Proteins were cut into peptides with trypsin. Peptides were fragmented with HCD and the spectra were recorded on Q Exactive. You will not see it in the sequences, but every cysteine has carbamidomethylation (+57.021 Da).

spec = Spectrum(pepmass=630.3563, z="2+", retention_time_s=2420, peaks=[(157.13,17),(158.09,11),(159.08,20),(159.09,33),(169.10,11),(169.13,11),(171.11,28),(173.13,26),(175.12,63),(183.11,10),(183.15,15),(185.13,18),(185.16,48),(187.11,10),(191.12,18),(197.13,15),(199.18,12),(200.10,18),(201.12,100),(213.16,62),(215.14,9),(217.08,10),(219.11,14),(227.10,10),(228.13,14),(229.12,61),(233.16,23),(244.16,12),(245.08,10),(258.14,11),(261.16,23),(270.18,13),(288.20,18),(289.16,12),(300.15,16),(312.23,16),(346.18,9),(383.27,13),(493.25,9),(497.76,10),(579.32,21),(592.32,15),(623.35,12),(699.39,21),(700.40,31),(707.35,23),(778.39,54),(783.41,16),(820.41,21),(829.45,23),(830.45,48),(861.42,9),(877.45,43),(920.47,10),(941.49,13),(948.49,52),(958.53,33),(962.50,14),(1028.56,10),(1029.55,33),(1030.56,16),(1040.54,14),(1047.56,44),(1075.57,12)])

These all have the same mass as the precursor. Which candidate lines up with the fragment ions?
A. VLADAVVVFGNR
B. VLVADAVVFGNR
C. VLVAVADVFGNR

C, that is, VLVAVADVFGNR. Counting the matched b and y ions gives 7 for A, 11 for B and 13 for C.

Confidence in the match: 0.99
Fragment annotation:
y1-NH3	158.09
y1	175.12
a2	185.16
b2	213.16
internal-VAV	270.18
y2	289.16
b3	312.23
y3	346.18
b4	383.27
y4	493.25
y5	592.32
y6	707.35
y7	778.39
y8	877.45
y9	948.49
y10-H2O	1029.55
y10	1047.56